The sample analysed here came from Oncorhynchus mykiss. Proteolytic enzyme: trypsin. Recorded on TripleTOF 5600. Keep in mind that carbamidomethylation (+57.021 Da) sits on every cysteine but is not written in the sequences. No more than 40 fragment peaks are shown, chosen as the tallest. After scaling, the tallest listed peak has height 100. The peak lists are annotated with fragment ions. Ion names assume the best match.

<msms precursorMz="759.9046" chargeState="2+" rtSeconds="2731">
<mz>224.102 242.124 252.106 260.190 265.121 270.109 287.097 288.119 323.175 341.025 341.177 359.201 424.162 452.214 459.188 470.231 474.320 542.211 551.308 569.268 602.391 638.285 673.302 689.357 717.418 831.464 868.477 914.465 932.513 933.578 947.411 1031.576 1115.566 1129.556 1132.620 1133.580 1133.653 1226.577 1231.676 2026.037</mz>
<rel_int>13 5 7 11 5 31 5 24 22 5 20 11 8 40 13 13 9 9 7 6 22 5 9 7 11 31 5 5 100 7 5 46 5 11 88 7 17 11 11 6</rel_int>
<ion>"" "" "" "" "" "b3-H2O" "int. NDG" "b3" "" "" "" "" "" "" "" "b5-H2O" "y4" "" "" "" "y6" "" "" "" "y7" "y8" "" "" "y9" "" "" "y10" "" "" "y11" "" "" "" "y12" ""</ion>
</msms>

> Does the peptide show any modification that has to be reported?
No modification to report.

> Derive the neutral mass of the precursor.
1517.795 Da, calculated as (m/z − 1.00728) × 2.

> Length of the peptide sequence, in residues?
Peptide length = 15 residues.

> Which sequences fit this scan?
EGTVTVTNDGATILK
Assignment confidence: 99%
Next best: none close

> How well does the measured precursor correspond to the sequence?
The m/z should be 759.9041 in theory, so the error is +0.6 ppm.

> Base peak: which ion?
The ion y9 accounts for m/z 932.513: the last 9 residues (TNDGATILK), charge 1+.

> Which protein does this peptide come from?
T-complex protein 1 subunit beta (A0A8C7VH88), residues 58 to 72 (not unique: other genes encoding it, 8).

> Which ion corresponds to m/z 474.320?
The annotation at m/z 474.320 is y4, which stands for the last 4 residues (TILK), charge 1+.